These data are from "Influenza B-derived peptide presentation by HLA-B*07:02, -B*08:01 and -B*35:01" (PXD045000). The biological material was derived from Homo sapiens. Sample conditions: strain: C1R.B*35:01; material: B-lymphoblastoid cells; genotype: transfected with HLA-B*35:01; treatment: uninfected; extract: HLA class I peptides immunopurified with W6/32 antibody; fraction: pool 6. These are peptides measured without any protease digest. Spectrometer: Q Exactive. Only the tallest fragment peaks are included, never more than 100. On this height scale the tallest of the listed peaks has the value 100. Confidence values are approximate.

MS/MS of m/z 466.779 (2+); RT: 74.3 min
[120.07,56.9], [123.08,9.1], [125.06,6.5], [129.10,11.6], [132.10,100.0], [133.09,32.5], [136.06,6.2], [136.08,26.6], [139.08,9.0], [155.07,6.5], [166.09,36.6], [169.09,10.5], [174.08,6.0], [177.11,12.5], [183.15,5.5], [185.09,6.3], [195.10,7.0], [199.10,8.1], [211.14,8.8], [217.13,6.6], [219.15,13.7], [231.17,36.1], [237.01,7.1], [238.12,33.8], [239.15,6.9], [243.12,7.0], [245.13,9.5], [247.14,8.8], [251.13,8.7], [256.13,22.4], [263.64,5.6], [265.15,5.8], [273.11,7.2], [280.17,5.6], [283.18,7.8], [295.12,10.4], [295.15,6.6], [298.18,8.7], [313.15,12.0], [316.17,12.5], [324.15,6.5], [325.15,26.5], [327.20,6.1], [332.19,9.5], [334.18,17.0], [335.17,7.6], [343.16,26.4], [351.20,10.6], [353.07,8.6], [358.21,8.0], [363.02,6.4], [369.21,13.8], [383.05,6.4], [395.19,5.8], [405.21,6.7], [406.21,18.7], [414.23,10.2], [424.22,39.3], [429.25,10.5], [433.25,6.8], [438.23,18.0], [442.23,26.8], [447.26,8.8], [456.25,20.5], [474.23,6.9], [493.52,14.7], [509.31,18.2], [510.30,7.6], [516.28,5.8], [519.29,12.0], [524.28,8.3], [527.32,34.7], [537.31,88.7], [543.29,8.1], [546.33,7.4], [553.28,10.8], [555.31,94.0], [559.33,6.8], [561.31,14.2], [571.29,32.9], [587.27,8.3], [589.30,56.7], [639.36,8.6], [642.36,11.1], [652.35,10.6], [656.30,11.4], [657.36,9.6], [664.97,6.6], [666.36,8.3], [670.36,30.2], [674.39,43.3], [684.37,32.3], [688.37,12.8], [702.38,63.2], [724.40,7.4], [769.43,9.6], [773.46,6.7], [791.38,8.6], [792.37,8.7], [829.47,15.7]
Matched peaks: 132.10 y1, 231.17 y2, 211.14 b2, 298.18 b3, 369.21 b4, 456.25 b5, 555.31 b6, 702.38 b7, 546.33 y5-H2O, 280.17 b3-H2O, 351.20 b4-H2O, 438.23 b5-H2O, 537.31 b6-H2O, 684.37 b7-H2O, 183.15 a2, 527.32 a6, 674.39 a7, 238.12 PSA-H2O internal, 256.13 PSA internal, 316.17 SVF-H2O internal, 334.18 SVF internal, 343.16 PSAS internal, 405.21 ASVF internal, 442.23 PSASV internal, 589.30 PSASVF internal
Assignment: LPSASVFVL - 99%
Elemental formula: C45H73N9O12; Backbone bonds with an ion: 7 of 8; Organism: Homo sapiens; Order not shown by the fragments: L1-P2